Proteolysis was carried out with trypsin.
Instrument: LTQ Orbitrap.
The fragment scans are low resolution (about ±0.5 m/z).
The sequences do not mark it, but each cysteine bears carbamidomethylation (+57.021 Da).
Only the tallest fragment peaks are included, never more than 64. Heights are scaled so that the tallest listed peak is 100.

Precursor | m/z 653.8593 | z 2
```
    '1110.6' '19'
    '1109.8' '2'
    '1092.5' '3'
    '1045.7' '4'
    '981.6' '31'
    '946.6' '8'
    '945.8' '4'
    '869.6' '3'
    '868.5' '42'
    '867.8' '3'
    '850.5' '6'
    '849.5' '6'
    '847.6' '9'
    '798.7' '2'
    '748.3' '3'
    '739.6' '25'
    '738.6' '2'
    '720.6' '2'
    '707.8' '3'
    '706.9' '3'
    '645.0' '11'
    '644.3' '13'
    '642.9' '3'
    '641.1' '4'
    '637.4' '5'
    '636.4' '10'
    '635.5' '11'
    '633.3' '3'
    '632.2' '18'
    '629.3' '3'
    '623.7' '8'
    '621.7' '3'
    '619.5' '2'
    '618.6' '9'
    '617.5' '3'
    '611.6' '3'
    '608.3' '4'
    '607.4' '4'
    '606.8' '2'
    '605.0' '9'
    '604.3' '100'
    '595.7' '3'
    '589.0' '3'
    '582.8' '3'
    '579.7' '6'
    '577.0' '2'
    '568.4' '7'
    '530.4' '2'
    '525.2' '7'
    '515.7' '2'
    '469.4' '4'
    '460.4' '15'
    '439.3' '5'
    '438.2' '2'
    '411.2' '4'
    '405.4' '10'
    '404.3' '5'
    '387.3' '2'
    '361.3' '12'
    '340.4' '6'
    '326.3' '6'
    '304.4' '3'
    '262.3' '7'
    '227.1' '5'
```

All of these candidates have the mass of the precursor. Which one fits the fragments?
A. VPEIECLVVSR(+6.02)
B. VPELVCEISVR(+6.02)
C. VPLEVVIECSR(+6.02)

Answer: A, VPEIECLVVSR(+6.02). Looking at matched b and y ions, we get 9 for A, 6 for B and 5 for C.

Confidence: very high, 99%
Identified fragments:
- 739.6: y6
- 868.5: y7
- 981.6: y8
- 1110.6: y9
- 604.3: y10^2+
- 326.3: b3
- 439.3: b4
- 568.4: b5
- 361.3: y6-H2O^2+
- 645.0: parent-H2O^2+
- 869.6: y7 M+1